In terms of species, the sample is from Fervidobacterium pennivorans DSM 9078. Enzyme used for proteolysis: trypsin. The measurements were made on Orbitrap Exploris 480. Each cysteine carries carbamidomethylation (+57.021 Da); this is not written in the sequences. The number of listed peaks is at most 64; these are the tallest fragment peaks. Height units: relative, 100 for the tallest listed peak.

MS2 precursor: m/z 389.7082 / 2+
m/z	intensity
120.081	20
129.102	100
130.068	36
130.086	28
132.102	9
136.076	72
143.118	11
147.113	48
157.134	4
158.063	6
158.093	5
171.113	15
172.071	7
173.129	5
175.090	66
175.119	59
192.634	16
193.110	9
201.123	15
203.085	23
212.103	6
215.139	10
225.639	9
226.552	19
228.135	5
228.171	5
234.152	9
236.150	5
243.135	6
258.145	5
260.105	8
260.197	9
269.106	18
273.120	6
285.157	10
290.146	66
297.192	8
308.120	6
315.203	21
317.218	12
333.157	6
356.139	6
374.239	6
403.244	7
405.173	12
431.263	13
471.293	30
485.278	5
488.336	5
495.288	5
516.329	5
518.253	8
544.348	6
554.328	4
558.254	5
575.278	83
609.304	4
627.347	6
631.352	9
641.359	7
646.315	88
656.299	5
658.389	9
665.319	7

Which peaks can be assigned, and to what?
y1: 147.11
y2: 260.20
y3: 317.22
y4: 374.24
y5: 471.29
y5^2: 236.15
b4: 405.17
y1-18: 129.10
y1-17: 130.09
Y immonium: 136.08

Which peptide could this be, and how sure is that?
SGYPGGLK
Match probability: 99%

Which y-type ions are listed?
y1, y2, y3, y4 and y5.

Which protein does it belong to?
Large ribosomal subunit protein uL13 (rplM, H9U9R4), residues 83 to 90.

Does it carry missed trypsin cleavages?
The peptide contains none.